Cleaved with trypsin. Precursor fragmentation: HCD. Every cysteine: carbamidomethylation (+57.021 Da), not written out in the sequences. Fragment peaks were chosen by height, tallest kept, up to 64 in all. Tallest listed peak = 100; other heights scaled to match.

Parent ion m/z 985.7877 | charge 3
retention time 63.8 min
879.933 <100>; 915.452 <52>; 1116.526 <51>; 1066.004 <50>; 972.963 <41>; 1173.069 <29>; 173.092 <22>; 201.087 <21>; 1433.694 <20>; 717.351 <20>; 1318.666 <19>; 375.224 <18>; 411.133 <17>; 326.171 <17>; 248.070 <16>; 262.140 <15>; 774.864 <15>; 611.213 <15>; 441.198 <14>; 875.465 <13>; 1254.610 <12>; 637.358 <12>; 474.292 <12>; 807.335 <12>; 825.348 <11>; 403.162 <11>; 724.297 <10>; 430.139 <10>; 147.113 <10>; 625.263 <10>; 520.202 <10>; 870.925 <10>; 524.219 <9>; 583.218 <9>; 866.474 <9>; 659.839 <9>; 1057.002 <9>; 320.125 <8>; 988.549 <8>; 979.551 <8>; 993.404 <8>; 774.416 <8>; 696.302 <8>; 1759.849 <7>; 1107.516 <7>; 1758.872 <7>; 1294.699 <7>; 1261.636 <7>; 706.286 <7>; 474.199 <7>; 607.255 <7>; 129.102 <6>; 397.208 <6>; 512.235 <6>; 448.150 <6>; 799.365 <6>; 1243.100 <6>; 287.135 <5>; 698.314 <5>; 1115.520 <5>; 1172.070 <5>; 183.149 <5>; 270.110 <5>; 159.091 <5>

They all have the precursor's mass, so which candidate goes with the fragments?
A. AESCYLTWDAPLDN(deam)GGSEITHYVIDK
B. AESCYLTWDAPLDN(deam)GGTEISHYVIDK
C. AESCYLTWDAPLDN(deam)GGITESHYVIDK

(A)
Matched b and y ions stand at 27 for A, 25 for B and 25 for C.

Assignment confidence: 0.99
Fragment ions: 147.113 -> y1; 262.140 -> y2; 375.224 -> y3; 474.292 -> y4; 637.358 -> y5; 774.416 -> y6; 875.465 -> y7; 988.549 -> y8; 1261.636 -> y11; 1318.666 -> y12; 659.839 -> y12++; 1433.694 -> y13; 717.351 -> y13++; 774.864 -> y14++; 1758.872 -> y16; 879.933 -> y16++; 915.452 -> y17++; 972.963 -> y18++; 1066.004 -> y19++; 1116.526 -> y20++; 1173.069 -> y21++; 1254.610 -> y22++; 201.087 -> b2; 448.150 -> b4; 611.213 -> b5; 724.297 -> b6; 825.348 -> b7; 129.102 -> y1-H2O; 870.925 -> y16-H2O++; 1057.002 -> y19-H2O++; 1107.516 -> y20-H2O++; 270.110 -> b3-H2O; 430.139 -> b4-H2O; 706.286 -> b6-H2O; 807.335 -> b7-H2O; 173.092 -> a2; 583.218 -> a5; 696.302 -> a6; 248.070 -> int. SC; 326.171 -> int. PLD; 397.208 -> int. DAPL; 403.162 -> int. TWD; 411.133 -> int. SCY; 441.198 -> int. PLDN(deam); 474.199 -> int. TWDA; 524.219 -> int. SCYL; 159.091 -> immonium W